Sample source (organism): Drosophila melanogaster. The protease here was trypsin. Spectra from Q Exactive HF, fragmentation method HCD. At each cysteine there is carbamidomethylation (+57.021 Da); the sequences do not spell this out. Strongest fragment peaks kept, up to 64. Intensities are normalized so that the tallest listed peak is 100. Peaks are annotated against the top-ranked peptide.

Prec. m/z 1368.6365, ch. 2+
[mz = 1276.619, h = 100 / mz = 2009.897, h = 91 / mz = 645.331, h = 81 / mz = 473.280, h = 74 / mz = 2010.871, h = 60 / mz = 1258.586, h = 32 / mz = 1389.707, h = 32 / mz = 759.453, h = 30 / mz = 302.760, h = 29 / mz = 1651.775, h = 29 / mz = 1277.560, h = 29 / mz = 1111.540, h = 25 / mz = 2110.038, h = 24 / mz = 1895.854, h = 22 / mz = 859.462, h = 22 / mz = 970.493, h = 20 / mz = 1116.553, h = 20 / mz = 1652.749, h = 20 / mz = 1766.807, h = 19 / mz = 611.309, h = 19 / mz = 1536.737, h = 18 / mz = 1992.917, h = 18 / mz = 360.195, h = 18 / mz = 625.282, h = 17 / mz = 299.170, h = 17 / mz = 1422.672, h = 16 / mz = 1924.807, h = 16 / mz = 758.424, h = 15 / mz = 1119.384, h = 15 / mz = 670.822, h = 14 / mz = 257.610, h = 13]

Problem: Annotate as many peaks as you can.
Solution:
299.170  b3
360.195  y3
473.280  y4
611.309  b6-17
645.331  y6
758.424  y7
859.462  y8
970.493  b9
1111.540  y19^2
1116.553  y10
1258.586  y11-18
1276.619  y11
1536.737  y13
1651.775  y14
1766.807  y15
1895.854  y16
2009.897  y17

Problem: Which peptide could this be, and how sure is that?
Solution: NALTDLVNEDDFICQETLGDLGQR
Match confidence: 0.90